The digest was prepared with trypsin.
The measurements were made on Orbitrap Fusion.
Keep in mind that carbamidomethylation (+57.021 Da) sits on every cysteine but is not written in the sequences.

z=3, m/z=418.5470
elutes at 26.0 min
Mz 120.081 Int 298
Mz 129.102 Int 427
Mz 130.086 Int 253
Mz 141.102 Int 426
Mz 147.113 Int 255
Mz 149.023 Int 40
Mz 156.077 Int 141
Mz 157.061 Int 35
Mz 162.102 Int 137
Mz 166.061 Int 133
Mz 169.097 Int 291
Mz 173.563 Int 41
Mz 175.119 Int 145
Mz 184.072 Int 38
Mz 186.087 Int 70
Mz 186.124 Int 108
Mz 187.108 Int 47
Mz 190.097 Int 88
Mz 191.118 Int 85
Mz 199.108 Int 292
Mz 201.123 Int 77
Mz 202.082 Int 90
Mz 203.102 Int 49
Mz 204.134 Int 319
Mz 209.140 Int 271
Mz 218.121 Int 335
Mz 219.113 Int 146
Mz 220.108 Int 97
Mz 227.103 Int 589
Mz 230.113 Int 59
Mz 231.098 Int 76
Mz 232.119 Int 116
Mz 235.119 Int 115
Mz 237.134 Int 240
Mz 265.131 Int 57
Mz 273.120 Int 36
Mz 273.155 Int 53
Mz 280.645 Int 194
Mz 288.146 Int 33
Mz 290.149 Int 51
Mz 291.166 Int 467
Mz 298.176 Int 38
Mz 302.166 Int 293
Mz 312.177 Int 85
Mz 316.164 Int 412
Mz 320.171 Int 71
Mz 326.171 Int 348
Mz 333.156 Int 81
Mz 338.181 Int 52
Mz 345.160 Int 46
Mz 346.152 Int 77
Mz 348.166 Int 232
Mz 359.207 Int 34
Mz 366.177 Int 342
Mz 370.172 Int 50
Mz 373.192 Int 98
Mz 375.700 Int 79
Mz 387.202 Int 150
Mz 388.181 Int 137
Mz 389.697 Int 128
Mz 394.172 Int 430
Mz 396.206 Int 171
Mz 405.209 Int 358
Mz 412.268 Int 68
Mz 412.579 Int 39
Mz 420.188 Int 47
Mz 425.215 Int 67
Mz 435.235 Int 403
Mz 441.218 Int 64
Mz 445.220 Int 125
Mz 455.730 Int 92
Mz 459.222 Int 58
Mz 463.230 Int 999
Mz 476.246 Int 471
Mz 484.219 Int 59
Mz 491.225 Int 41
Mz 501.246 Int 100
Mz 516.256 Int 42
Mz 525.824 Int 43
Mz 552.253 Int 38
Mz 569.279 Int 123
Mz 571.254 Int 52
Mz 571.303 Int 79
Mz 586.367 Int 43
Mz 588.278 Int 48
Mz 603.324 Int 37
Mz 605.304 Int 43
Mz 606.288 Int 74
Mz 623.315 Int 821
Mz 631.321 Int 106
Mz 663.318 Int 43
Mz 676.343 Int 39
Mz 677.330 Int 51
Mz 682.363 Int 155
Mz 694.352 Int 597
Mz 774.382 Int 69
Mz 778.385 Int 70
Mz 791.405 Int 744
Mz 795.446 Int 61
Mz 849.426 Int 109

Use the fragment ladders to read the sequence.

The precursor's neutral mass is 1252.619 Da, given m/z 418.5470 and charge 3+.

y series, read from the C-terminus, beginning at water plus a proton (19.018):
y1 147.113: +128.095 = K
y2 204.134: +57.021 = G
y3 291.166: +87.032 = S
y4 405.209: +114.043 = N
y5 476.246: +71.037 = A
y6 623.315: +147.069 = F
y7 694.352: +71.037 = A
y8 791.405: +97.053 = P
Last y ion to MH+: 462.22 = a gap (residues unknown)

b ions, from the N-terminus, starting at a proton (1.007):
b2 227.103: +226.096 = maybe E + P; order not shown
b3 326.171: +99.068 = V
b4 463.230: +137.059 = H
b6 631.321: +168.091 = maybe A + P; order not shown
b7 778.385: +147.064 = F
b8 849.426: +71.041 = A

Partial sequence: [gap 226.096]VHPAFANSGK.

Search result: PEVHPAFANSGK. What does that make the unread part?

The gap of 226.096 is PE, calculated 226.095.
Peptide mass: 1252.620 Da (calculated).

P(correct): 99%
Matched peaks: 120.081 imm(F), 129.102 y1-H2O, 130.086 y1-NH3, 141.102 internal PA-CO, 147.113 y1, 169.097 internal PA, 184.072 internal NS-H2O, 186.087 internal AN, 186.124 y2-H2O, 187.108 y2-NH3, 191.118 internal AF-CO, 199.108 a2, 202.082 internal NS, 204.134 y2, 209.140 internal VH-CO, 219.113 internal AF, 227.103 b2, 230.113 y5-NH3++, 232.119 b4++, 235.119 internal HP, 237.134 internal VH, 273.120 internal ANS, 273.155 y3-H2O, 280.645 b5++, 290.149 internal AFA, 291.166 y3, 298.176 a3, 316.164 b6++, 326.171 b3, 333.156 internal FAN, 348.166 internal EVH-H2O, 366.177 internal EVH, 387.202 y4-H2O, 388.181 y4-NH3, 389.697 b7++, 396.206 y8++, 405.209 y4, 420.188 internal FANS, 425.215 b8++, 435.235 a4, 445.220 b4-H2O, 455.730 y9-H2O++, 459.222 y5-NH3, 463.230 b4, 476.246 y5, 501.246 internal PAFAN, 588.278 internal PAFANS, 603.324 a6, 605.304 y6-H2O, 606.288 y6-NH3, 623.315 y6, 631.321 b6, 676.343 y7-H2O, 677.330 y7-NH3, 694.352 y7, 774.382 y8-NH3, 778.385 b7, 791.405 y8, 849.426 b8